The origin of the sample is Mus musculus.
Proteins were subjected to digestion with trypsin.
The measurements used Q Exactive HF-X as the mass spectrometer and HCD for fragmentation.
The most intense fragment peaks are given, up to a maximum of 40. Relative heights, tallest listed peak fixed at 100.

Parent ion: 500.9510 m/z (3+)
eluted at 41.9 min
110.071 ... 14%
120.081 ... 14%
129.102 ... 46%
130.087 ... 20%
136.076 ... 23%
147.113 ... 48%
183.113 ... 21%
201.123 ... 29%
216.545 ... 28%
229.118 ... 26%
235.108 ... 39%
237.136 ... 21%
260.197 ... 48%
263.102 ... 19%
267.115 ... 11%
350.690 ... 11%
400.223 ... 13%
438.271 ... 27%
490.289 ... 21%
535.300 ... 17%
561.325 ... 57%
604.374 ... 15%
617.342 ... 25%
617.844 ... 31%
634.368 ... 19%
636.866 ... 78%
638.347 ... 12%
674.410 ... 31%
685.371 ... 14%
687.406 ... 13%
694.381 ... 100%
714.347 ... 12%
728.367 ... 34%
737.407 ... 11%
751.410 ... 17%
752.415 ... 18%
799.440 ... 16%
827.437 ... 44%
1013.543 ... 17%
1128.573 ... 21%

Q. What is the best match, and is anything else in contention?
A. LDSQRGAVIATELK
Estimated probability: 0.99

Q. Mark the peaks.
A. 694.381 y13²⁺; 636.866 y12²⁺; 561.325 y5; 260.197 y2; 147.113 y1; 129.102 y1-H2O; 827.437 b8; 728.367 b7; 674.410 y6; 201.123 a2; 229.118 b2; 490.289 y4; 237.136 y4-NH3²⁺; 130.087 y1-NH3; 799.440 a8; 685.371 y13-H2O²⁺
Probable second peptide in the scan: VHIGQVIM(ox)SIRTK/3 at m/z 499.96, with 535.300 b5; 604.374 y5; 634.368 b6; 751.410 y6